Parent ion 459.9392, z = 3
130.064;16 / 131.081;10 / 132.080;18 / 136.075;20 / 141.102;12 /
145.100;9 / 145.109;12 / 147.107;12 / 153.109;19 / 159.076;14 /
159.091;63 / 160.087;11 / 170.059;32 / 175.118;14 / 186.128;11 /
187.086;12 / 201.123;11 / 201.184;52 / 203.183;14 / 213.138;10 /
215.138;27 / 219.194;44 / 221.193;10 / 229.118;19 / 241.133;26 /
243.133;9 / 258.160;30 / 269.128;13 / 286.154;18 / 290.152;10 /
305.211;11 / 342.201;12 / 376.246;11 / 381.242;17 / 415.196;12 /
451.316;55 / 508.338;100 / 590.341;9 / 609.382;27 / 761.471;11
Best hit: WVELAGLTGK[+304.2054], probability 99%
PTMs: an iTRAQ 8-plex tag on K10
Theoretical neutral mass: 1376.7971 Da
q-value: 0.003
Measured neutral mass: 1376.796 Da
What each peak is: 451.316 -> y1, 508.338 -> y2, 609.382 -> y3, 286.154 -> b2, 415.196 -> b3, 381.242 -> y5-H2O^2, 258.160 -> a2, 342.201 -> int. VEL, 159.091 -> immonium W, 305.211 -> tag ion

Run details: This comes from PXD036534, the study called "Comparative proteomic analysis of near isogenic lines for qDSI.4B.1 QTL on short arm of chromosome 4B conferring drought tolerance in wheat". The material is from Triticum aestivum. Conditions of this sample: strain: near-isogenic line pair qDSI.4B.1-8; material: flag leaf; time: 7 days after anthesis; fraction: 8. Proteins were proteolysed with trypsin. Measurements were performed with Q Exactive HF as the instrument.